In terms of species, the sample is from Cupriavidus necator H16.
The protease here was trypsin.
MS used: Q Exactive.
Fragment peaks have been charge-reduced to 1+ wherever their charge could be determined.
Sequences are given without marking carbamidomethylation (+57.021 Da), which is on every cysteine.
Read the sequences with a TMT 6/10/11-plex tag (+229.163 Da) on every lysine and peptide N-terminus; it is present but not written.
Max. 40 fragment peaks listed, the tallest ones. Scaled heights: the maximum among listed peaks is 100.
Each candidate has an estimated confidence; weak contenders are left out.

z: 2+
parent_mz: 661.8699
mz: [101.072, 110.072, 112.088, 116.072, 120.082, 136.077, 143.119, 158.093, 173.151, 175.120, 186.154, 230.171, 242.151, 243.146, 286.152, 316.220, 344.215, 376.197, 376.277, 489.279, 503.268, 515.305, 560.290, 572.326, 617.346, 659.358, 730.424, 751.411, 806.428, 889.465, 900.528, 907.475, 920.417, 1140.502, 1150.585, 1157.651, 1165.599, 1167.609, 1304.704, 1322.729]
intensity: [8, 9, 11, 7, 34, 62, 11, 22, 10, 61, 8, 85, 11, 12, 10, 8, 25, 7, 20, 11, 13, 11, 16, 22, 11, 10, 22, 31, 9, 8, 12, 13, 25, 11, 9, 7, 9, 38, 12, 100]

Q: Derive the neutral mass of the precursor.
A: First m/z − 1.00728, then × 2: 1321.725 Da.

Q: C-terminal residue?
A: Arginine, symbol R.

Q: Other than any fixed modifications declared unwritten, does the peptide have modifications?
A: No modification to report.

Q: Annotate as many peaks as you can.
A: 175.120 y1, 751.411 y7, 344.215 b1, 572.326 b3, 659.358 b4, 806.428 b5, 907.475 b6, 158.093 y1-NH3, 286.152 y3-NH3, 889.465 b6-H2O, 316.220 a1, 1322.729 parent, 242.151 int(LGA), 112.088 immonium R-NH3, 120.082 immonium F, 230.171 tag ion

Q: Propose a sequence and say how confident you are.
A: NIDSFTLGAR
Confidence: near certain, 99%

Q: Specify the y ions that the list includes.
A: y1 and y7.

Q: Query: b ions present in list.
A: b1, b3, b4, b5 and b6.

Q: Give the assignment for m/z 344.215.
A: Ion: b1. m/z: 344.215. Corresponds to the first residue (N), charge 1+.